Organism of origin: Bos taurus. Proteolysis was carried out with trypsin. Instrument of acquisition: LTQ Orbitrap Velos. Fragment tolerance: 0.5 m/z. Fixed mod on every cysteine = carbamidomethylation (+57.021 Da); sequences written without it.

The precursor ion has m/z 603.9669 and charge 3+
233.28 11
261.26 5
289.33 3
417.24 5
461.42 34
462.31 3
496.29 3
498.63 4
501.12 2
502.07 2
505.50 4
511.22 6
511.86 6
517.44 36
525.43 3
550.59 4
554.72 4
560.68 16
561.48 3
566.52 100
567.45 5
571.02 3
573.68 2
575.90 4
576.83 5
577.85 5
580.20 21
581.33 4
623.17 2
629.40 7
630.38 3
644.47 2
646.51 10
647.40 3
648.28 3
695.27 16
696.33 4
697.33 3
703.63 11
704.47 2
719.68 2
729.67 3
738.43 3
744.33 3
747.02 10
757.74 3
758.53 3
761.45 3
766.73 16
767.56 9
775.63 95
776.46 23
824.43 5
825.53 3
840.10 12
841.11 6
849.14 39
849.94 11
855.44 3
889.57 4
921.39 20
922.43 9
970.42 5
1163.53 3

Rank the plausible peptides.
IFGSNKNKPEDYQGGR
Match probability: 0.99
Alternatives: nothing close

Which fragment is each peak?
233.28 -> a2; 261.26 -> b2; 289.33 -> y3; 417.24 -> y4; 461.42 -> y8^2+; 517.44 -> y14^3+; 525.43 -> y9^2+; 566.52 -> y15^3+; 580.20 -> y5; 581.33 -> y5 isotope; 629.40 -> b6-18; 646.51 -> y11^2+; 695.27 -> y6; 696.33 -> y6 isotope; 703.63 -> y12^2+; 744.33 -> b7-17; 747.02 -> y13^2+; 766.73 -> y14-18^2+ or y14-17^2+; 775.63 -> y14^2+; 824.43 -> y7; 825.53 -> y7 isotope; 840.10 -> y15-18^2+; 849.14 -> y15^2+; 889.57 -> b8; 921.39 -> y8; 922.43 -> y8 isotope; 1163.53 -> y10

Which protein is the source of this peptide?
Protein disulfide-isomerase A6 (PDIA6, A6QNL5), residues 116 to 131.

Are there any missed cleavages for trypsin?
Yes, 1: after K6.